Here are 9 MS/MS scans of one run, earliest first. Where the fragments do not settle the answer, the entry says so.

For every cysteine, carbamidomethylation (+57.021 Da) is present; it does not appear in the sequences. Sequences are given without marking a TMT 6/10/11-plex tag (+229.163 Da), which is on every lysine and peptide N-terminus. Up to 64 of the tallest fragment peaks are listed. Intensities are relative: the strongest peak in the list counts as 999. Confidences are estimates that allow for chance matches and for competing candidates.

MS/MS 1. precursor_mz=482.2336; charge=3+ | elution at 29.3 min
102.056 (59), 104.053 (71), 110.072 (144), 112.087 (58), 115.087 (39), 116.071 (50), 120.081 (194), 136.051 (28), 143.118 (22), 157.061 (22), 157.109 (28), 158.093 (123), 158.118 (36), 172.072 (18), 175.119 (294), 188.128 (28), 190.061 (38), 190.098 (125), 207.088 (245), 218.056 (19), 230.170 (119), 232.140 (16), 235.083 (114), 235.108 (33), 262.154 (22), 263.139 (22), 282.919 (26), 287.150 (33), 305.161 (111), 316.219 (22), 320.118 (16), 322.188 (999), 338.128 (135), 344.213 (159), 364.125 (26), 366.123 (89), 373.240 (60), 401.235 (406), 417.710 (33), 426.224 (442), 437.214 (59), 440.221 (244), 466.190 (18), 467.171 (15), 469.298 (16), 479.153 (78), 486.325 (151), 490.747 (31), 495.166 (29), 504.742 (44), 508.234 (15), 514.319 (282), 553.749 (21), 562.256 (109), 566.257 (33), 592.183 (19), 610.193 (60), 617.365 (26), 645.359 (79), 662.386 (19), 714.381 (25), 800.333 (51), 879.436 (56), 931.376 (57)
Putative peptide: NGLMD(-18.01)HEDFR 90%
Cleavages seen: 8 of 9; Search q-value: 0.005; From protein: Alpha-actinin-2 (Actn2, Q9JI91); Measured neutral mass: 1443.679 Da
Assignments: y1 = 175.119, y2 = 322.188, y3 = 437.214, y4 = 566.257, y6 = 800.333, y7 = 931.376, y7++ = 466.190, b1 = 344.213, b2 = 401.235, b3 = 514.319, b4 = 645.359, b6 = 879.436, b6++ = 440.221, b7++ = 504.742, b8++ = 562.256, y1-H2O = 157.109, y1-NH3 = 158.093, y2-NH3 = 305.161, a1 = 316.219, a2 = 373.240, a3 = 486.325, a4 = 617.365, int. D(-18.01)H-CO = 207.088, int. D(-18.01)H = 235.083, int. D(-18.01)HE = 364.125, int. MD(-18.01)H = 366.123, int. D(-18.01)HED = 479.153, int. MD(-18.01)HE = 495.166, imm E = 102.056, imm M = 104.053, imm H = 110.072, imm R-NH3 = 112.087, imm F = 120.081, whole tag = 230.170

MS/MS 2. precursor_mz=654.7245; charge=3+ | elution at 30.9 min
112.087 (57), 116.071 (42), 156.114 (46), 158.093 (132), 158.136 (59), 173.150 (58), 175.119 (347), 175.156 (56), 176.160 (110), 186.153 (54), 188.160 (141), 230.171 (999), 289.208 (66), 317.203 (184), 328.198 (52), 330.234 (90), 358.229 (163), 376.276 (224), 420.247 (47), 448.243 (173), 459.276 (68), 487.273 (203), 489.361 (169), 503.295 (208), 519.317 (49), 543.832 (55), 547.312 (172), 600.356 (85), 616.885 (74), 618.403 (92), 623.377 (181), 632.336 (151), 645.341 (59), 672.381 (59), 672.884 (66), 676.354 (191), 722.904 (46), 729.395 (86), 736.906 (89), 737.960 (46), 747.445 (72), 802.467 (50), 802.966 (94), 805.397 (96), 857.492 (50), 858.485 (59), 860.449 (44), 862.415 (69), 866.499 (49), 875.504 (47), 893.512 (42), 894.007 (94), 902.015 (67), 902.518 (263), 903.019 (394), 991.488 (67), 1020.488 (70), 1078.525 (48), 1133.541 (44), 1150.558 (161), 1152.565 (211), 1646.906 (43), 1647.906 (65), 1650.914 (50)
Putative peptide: QELEKQEELK isolated at M+1 99%
Cleavages seen: 9 of 9; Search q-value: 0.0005; From protein: Cullin-associated NEDD8-dissociated protein 2 (Cand2, Q6ZQ73); Measured neutral mass: 1961.152 Da (M+1 peak)
Assignments: y1 = 376.276, y2 = 489.361, y3 = 618.403, y4 = 747.445, y5 = 875.504, y6++ = 616.885, y9++ = 802.467, b1 = 358.229, b2 = 487.273, b3 = 600.356, b4 = 729.395, b5++ = 543.832, b7++ = 672.381, b8++ = 736.906, y5-H2O = 857.492, y5-NH3 = 858.485, a1 = 330.234, a2 = 459.276, whole tag = 230.171, b7++ isotope = 672.884, y9++ isotope = 802.966

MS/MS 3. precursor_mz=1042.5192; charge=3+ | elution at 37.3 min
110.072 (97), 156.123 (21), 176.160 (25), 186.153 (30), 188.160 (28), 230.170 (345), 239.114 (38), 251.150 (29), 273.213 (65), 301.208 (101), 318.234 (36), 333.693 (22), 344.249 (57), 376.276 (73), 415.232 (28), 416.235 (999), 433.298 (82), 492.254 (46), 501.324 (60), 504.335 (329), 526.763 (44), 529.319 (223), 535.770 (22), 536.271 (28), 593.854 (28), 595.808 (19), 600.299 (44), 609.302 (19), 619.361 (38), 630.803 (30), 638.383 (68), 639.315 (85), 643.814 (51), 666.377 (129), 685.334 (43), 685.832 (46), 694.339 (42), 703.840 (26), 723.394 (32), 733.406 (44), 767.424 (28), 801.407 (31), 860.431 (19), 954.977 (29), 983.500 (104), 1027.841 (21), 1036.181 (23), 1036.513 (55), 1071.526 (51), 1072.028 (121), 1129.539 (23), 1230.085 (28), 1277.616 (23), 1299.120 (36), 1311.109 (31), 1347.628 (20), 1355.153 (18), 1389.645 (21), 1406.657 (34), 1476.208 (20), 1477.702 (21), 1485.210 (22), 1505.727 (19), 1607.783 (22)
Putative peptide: ADIHTTDSFSTLTVENCNRNDAGK isolated at M+1 99%
Cleavages seen: 17 of 23; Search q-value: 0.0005; From protein: Titin (Ttn, A2ASS6); Measured neutral mass: 3124.536 Da (M+1 peak)
Assignments: y1 = 376.276, y2 = 433.298, y3 = 504.335, y4 = 619.361, y5 = 733.406, y9 = 1277.616, y9++ = 639.315, y10 = 1406.657, y10++ = 703.840, y11 = 1505.727, y13++ = 860.431, y17++ = 1071.526, y20++ = 1230.085, y22++ = 1355.153, b1 = 301.208, b2 = 416.235, b3 = 529.319, b4 = 666.377, b4++ = 333.693, b5 = 767.424, b7 = 983.500, b7++ = 492.254, b8++ = 535.770, b9++ = 609.302, b21++ = 1311.109, y9-NH3++ = 630.803, y10-NH3 = 1389.645, b8-H2O++ = 526.763, b9-H2O++ = 600.299, b10-H2O++ = 643.814, b11-H2O++ = 694.339, b13-H2O++ = 801.407, a1 = 273.213, a3 = 501.324, a4 = 638.383, p-H2O+++ = 1036.181, p-NH3+++ = 1036.513, int. HT = 239.114, int. IH = 251.150, imm H = 110.072, whole tag = 230.170, b8++ isotope = 536.271, y17++ isotope = 1072.028

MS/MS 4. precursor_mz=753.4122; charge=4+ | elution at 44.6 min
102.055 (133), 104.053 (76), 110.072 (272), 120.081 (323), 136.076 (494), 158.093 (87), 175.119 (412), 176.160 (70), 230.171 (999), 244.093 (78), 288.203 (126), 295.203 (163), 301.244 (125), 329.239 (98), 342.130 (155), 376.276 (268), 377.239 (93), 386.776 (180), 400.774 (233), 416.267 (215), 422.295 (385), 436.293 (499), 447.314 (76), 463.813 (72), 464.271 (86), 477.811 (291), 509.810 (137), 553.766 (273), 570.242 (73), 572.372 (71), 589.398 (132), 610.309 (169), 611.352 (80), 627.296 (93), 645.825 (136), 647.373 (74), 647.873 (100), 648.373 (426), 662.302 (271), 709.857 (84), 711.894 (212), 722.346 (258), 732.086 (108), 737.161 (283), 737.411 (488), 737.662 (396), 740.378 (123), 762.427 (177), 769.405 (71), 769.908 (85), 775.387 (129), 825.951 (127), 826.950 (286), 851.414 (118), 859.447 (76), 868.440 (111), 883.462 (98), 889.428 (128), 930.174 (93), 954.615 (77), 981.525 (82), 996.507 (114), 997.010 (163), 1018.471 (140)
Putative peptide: VKNAM(+15.99)PEDIDEYAVEIEGKR isolated at M+1 99%
Cleavages seen: 13 of 19; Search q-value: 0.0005; From protein: Titin (Ttn, A2ASS6); Measured neutral mass: 3009.620 Da (M+1 peak)
Assignments: y1 = 175.119, y3 = 589.398, y3++ = 295.203, y5++ = 416.267, y9++ = 647.373, y10++ = 711.894, y11++ = 769.405, y12++ = 825.951, y13++ = 883.462, y15++ = 996.507, y18+++ = 775.387, b1 = 329.239, b3++ = 400.774, b4++ = 436.293, b5++ = 509.810, y1-NH3 = 158.093, y3-NH3 = 572.372, b5-CH4SO = 954.615, a1 = 301.244, p-CH4SO++++ = 737.161, int. PED = 342.130, int. PEDID = 570.242, imm E = 102.055, imm M = 104.053, imm Y = 136.076, whole tag = 230.171, y9++ isotope = 647.873, p-CH4SO++++ isotope = 737.411, p-CH4SO++++ 2nd isotope = 737.662, y11++ isotope = 769.908, y15++ isotope = 997.010

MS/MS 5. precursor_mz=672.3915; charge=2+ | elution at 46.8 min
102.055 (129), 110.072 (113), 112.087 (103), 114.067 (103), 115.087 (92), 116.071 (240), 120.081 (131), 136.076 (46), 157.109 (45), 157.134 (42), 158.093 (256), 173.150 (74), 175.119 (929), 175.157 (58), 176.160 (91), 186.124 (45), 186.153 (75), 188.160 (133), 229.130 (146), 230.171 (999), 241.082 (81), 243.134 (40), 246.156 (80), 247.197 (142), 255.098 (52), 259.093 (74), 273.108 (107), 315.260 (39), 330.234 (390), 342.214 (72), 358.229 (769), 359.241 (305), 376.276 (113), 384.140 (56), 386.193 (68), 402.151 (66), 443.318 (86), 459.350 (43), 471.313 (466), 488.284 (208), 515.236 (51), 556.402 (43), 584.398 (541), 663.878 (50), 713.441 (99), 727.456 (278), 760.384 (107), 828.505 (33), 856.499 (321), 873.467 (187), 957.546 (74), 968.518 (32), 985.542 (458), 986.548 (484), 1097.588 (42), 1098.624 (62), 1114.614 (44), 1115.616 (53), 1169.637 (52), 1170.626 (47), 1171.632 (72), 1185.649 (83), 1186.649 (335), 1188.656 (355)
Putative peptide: QLLE(+14.02)EELAR 65%; alternatively QLLEE(+14.02)ELAR 25%
The site of the modification is ambiguous.
From protein: Plectin (Plec, Q9QXS1); Measured neutral mass: 1342.768 Da
Assignments (top candidate): y1 = 175.119, y2 = 246.156, y3 = 359.241, y4 = 488.284, y6 = 760.384, y7 = 873.467, y8 = 986.548, b1 = 358.229, b2 = 471.313, b3 = 584.398, b4 = 727.456, b5 = 856.499, b6 = 985.542, b7 = 1098.624, y1-H2O = 157.109, y1-NH3 = 158.093, y2-NH3 = 229.130, y3-NH3 = 342.214, b6-NH3 = 968.518, a1 = 330.234, a2 = 443.318, a3 = 556.402, a5 = 828.505, a6 = 957.546, p-NH3++ = 663.878, int. EE-H2O = 241.082, int. EL = 243.134, int. E(+14.02)E-H2O = 255.098, int. EE = 259.093, int. E(+14.02)E = 273.108, int. E(+14.02)EE-H2O = 384.140, int. LE(+14.02)E = 386.193, int. E(+14.02)EE = 402.151, int. LE(+14.02)EE = 515.236, imm E = 102.055, imm R-NH3 = 112.087, whole tag = 230.171

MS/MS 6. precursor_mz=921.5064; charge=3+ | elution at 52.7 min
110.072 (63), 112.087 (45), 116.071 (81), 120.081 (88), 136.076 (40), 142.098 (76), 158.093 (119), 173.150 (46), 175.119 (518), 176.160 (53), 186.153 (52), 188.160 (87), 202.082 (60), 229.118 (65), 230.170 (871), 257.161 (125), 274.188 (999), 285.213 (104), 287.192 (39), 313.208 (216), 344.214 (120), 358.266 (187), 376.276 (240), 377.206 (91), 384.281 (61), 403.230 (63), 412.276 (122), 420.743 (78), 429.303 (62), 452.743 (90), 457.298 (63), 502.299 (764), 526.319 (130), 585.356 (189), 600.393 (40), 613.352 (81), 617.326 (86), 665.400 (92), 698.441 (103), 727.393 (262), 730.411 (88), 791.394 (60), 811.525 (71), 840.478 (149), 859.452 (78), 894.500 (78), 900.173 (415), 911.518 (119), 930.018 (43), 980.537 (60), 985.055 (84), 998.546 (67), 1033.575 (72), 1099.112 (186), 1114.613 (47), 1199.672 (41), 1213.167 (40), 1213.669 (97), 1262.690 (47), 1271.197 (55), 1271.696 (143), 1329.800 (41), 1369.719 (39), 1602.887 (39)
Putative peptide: M(+15.99)VNSNLASVE(+14.02)ELKEIDVEVR 45%; alternatively M(+15.99)VNSNLASVEE(+14.02)LKEIDVEVR 45%
The site of the modification is ambiguous.
From protein: Pyruvate dehydrogenase E1 component subunit alpha, somatic form, mitochondrial (Pdha1, P35486); Measured neutral mass: 2761.497 Da
Assignments (top candidate): y1 = 175.119, y2 = 274.188, y3 = 403.230, y4 = 502.299, y5 = 617.326, y6 = 730.411, y7 = 859.452, y9 = 1329.800, y9++ = 665.400, y13++ = 894.500, y14++ = 930.018, b1 = 377.206, b5 = 791.394, y1-NH3 = 158.093, y2-NH3 = 257.161, b2-CH4SO = 412.276, b3-CH4SO = 526.319, b4-CH4SO = 613.352, b5-CH4SO = 727.393, b6-CH4SO = 840.478, b7-CH4SO = 911.518, b8-CH4SO = 998.546, b11-CH4SO = 1369.719, p-CH4SO+++ = 900.173, int. ELK = 600.393, imm R-NH3 = 112.087, whole tag = 230.170

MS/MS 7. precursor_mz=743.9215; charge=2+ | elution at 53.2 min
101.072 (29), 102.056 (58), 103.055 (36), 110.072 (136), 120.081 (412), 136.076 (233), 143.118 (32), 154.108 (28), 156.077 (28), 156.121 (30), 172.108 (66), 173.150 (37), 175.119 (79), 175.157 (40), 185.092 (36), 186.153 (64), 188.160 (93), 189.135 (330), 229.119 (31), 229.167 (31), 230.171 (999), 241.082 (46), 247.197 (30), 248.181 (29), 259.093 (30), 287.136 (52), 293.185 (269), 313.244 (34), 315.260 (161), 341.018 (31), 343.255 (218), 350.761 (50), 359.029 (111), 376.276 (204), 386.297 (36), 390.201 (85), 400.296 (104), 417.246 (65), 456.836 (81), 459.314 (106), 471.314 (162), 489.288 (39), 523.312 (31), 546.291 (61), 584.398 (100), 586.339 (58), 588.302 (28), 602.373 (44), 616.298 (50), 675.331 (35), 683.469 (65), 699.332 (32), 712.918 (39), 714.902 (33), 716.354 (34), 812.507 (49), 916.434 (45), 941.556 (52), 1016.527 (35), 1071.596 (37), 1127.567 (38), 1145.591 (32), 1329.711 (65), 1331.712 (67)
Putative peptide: IQLVEEELDR(+14.02) 70%; alternatively IQLVEEELD(+14.02)R 20%
The site of the modification is ambiguous.
Measured neutral mass: 1485.828 Da
Assignments (top candidate): y1 = 189.135, y3 = 417.246, y4 = 546.291, y5 = 675.331, y8 = 1016.527, b1 = 343.255, b2 = 471.314, b3 = 584.398, b4 = 683.469, b5 = 812.507, b6 = 941.556, y1-NH3 = 172.108, y2-NH3 = 287.136, y9-NH3 = 1127.567, a1 = 315.260, imm Q = 101.072, imm E = 102.056, whole tag = 230.171

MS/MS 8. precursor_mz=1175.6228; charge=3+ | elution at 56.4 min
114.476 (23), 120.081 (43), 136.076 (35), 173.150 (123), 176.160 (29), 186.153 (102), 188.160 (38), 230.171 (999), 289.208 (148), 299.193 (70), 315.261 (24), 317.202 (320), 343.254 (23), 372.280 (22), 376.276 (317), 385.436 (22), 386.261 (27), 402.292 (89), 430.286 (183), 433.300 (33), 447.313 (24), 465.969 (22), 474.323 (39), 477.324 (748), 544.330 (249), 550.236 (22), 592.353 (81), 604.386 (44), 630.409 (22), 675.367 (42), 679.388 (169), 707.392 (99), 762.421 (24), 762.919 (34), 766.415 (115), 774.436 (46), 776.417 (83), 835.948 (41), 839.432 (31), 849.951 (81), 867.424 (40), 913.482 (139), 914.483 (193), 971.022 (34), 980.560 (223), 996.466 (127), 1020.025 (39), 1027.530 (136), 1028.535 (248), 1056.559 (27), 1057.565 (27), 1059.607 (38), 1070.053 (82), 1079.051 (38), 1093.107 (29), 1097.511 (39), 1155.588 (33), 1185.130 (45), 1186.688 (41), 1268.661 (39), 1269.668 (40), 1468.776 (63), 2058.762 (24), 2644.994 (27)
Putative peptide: SINYCETPKFQ(+0.98)LDTVLQNFSSDTK isolated at M+1 85%
Cleavages seen: 22 of 23; From protein: Nebulin (Neb, A0A571BF58); Measured neutral mass: 3523.847 Da (M+1 peak)
Assignments: y1 = 376.276, y2 = 477.324, y3 = 592.353, y4 = 679.388, y5 = 766.415, y6 = 913.482, y7 = 1027.530, y8 = 1155.588, y9 = 1268.661, y11 = 1468.776, b1 = 317.202, b2 = 430.286, b3 = 544.330, b4 = 707.392, b5 = 867.424, b6 = 996.466, b7 = 1097.511, b9++ = 776.417, b10++ = 849.951, b11++ = 914.483, b12++ = 971.022, b13++ = 1028.535, b14++ = 1079.051, b16++ = 1185.130, y10-H2O++ = 675.367, b13-NH3++ = 1020.025, b14-H2O++ = 1070.053, a1 = 289.208, a2 = 402.292, a5 = 839.432, imm F = 120.081, imm Y = 136.076, whole tag = 230.171, y9 isotope = 1269.668

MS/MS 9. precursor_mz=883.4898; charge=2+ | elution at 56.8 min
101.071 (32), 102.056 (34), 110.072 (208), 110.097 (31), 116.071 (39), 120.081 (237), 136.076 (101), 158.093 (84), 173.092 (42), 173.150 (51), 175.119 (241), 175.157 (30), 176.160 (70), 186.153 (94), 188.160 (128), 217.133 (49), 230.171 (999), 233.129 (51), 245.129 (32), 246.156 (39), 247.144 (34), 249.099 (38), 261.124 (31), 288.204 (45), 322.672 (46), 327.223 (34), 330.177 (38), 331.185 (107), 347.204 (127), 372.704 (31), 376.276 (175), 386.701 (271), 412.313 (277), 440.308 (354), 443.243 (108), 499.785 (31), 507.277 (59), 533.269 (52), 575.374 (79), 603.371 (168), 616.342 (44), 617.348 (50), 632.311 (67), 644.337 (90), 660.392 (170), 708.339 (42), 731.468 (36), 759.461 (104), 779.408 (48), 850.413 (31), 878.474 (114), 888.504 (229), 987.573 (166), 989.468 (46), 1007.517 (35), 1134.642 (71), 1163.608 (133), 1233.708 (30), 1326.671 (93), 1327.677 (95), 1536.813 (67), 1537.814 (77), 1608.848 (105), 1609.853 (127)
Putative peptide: PLYGVEVFVGETAR 99%
Cleavages seen: 12 of 13; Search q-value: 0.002; From protein: Titin (Ttn, A2ASS6); Measured neutral mass: 1764.965 Da
Assignments: y1 = 175.119, y2 = 246.156, y3 = 347.204, y5 = 533.269, y7 = 779.408, y8 = 878.474, y9 = 1007.517, y11 = 1163.608, y12 = 1326.671, b1 = 327.223, b2 = 440.308, b3 = 603.371, b4 = 660.392, b5 = 759.461, b6 = 888.504, b7 = 987.573, b8 = 1134.642, b9 = 1233.708, y1-NH3 = 158.093, y3-NH3 = 330.177, a2 = 412.313, a3 = 575.374, a5 = 731.468, int. TA = 173.092, int. VF = 247.144, imm E = 102.056, imm F = 120.081, imm Y = 136.076, whole tag = 230.171, y12 isotope = 1327.677

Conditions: The sample was obtained from Mus musculus. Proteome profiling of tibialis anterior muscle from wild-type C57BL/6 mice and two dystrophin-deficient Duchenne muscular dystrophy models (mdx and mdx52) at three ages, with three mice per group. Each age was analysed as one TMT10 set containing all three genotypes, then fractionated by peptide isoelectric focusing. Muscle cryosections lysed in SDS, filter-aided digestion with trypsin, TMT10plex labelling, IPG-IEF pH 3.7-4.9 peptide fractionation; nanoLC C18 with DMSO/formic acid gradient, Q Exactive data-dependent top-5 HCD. Experimental condition: strain: C57BL/6 background; material: tibialis anterior muscle; health: mixed: healthy and Duchenne muscular dystrophy models; multiplexed genotypes: wild type, mdx, mdx52 (3 mice each); fraction: IEF fraction 49. enzyme=trypsin. Run on Q Exactive, fragmented with HCD.